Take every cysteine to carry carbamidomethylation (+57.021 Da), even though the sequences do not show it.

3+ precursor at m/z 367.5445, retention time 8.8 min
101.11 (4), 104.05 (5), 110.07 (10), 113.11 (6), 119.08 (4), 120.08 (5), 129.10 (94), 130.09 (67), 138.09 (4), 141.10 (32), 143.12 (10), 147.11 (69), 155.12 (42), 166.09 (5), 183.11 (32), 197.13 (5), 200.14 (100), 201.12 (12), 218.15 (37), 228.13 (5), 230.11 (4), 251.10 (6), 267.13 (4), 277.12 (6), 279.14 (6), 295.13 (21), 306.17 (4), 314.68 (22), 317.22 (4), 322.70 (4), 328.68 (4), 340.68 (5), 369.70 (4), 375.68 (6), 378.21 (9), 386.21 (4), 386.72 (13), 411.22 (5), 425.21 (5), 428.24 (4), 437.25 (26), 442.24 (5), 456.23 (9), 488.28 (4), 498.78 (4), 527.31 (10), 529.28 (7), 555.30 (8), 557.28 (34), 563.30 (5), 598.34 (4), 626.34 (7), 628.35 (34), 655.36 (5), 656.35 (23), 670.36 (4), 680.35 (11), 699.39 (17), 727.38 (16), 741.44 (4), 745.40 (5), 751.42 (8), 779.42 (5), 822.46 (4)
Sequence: NITQRGNVAK (almost certain, 99%)
Modifications: none; Formula: C45H81N17O15; Precursor mass error: +1.7 ppm; Bonds covered: 8 of 9
Ions assigned: 147.11 (y1 +K), 218.15 (y2 +A), 317.22 (y3 +V), 488.28 (y5 +GN), 322.70 (y6²⁺ +R), 386.72 (y7²⁺ +Q), 437.25 (y8²⁺ +T), 228.13 (b2 +NI), 670.36 (b6), 442.24 (b8²⁺ +NV), 129.10 (y1-H2O), 130.09 (y1-NH3), 201.12 (y2-NH3), 378.21 (y7-NH3²⁺), 428.24 (y8-H2O²⁺), 200.14 (a2), 386.21 (internal TQR), 456.23 (internal QRGN), 101.11 (Imm-K)

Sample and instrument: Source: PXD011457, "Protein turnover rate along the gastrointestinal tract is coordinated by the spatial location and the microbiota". Species of origin: Mus musculus. Experimental condition: fraction: SAX fraction pH 11. The proteins had been digested by trypsin. The fragments were produced by HCD.